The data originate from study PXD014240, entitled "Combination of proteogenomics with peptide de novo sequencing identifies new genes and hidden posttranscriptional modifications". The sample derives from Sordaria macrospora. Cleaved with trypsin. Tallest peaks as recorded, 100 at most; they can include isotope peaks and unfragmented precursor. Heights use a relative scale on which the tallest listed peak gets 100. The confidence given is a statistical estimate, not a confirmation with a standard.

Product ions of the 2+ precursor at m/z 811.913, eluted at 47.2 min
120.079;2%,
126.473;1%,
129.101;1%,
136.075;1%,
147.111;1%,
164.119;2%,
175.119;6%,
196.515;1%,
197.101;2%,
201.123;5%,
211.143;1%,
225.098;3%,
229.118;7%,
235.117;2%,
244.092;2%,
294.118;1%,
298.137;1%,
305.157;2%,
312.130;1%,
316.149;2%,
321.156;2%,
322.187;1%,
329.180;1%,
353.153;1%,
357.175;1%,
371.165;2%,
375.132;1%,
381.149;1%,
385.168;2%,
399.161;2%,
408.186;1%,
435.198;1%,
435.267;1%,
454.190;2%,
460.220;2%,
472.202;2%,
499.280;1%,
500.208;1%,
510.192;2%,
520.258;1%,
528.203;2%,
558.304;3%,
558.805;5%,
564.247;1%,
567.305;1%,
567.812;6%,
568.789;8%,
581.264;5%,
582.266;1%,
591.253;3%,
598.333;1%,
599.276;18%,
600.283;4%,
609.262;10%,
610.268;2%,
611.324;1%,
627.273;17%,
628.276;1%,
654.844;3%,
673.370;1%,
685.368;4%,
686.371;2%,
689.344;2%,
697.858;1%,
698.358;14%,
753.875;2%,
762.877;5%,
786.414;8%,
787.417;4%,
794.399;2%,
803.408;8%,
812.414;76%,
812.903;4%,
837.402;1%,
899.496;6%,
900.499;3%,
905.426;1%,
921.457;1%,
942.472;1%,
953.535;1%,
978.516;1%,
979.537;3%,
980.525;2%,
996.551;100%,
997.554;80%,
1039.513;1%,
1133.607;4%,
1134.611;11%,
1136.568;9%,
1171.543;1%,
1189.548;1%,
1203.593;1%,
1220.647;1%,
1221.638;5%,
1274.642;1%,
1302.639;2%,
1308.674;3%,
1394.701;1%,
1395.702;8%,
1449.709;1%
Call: VESSSHPLTSYLFR 99%
PTMs: none
Elemental formula: C73H111N19O23
Intensity explained: 58%
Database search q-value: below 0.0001
From protein: Orotidine 5'-phosphate decarboxylase (SMACR_07225, A0A8S8ZL45)
Residues: 19-32
Species: Sordaria macrospora
Neutral mass: 1621.811 Da
Order not shown by the fragments: V1-E2
Ions assigned:
ion	m/z
y(8)	996.551
y(8) M+1	997.554
a(6)	599.276
b(6)	627.273
b(6)-H2O	609.262
y(6)	786.414
b(2)	229.118
y(1)	175.119
y(7)	899.496
a(2)	201.123
a(6) M+1	600.283
y(6) M+1	787.417
y(5)	685.368
y(9)	1133.607
int SH	225.098
y(7) M+1	900.499
y(9)-H2O 2+	558.304
b(3)	316.149
int SSSH	399.161
b(6)-H2O M+1	610.268
y(12)-NH3 2+	689.344
immonium F	120.079
y(5) M+1	686.371
int SH-CO	197.101
b(5)-H2O	472.202
y(2)-NH3	305.157
b(4)-H2O	385.168
int HP	235.117
int SSH	312.130
y(3)	435.267
b(3)-H2O	298.137
y(4)	598.333
y(2)	322.187
y(12) 2+	697.858
y(9) 2+	567.305
immonium Y	136.075
y(10)	1220.647
b(6) M+1	628.276
b(8)	837.402
int SSH-H2O	294.118
int PL	211.143
y(12)	1394.701